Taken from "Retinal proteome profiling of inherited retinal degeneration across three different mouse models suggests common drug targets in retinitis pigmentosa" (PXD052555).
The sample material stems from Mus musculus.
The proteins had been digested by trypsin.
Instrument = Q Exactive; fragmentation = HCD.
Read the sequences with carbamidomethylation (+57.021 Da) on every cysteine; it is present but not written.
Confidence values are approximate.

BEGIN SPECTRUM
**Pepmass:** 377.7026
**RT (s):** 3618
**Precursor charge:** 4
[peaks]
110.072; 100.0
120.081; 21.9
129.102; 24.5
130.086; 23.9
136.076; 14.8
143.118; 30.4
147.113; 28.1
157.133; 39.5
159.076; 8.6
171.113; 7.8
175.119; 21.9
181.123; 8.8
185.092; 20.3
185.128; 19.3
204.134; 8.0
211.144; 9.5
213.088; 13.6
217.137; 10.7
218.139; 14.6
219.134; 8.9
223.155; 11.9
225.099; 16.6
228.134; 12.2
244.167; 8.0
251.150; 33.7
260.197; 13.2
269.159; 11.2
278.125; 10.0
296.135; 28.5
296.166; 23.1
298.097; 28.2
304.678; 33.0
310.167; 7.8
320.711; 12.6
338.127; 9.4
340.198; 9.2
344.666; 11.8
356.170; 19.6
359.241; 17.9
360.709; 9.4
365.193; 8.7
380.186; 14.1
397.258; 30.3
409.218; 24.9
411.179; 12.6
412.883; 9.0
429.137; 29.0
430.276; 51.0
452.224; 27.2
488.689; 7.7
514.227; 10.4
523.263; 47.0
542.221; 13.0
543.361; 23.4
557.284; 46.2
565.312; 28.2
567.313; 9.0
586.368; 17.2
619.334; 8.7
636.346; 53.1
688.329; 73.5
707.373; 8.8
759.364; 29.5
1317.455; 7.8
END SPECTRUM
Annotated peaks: 147.11 y1+ +K, 260.20 y2+ +L, 397.26 y3+ +H, 557.28 y4+ +C, 688.33 y5+ +M, 344.67 y5++, 759.36 y6+ +A, 380.19 y6++, 412.88 y10+++, 185.13 b2+ +LA, 409.22 b4+ +SH, 636.35 b6+ +LN, 129.10 y1-H2O+, 130.09 y1-NH3+, 310.17 b6-NH3++, 157.13 a2+, 244.17 a3+, 278.13 ASH-H2O internal, 296.14 ASH internal, 365.19 HLN internal, 411.18 CHL internal, 429.14 MCH internal, 452.22 SHLN internal, 542.22 MCHL internal, 110.07 Imm-H
Top candidate: LASHLNLAMCHLK, probability 0.99
Mods: only the fixed ones; Calculated mass: 1506.7799 Da; Precursor error: +0.9 ppm; Stretches of unproven order: L1-A2, L5-N6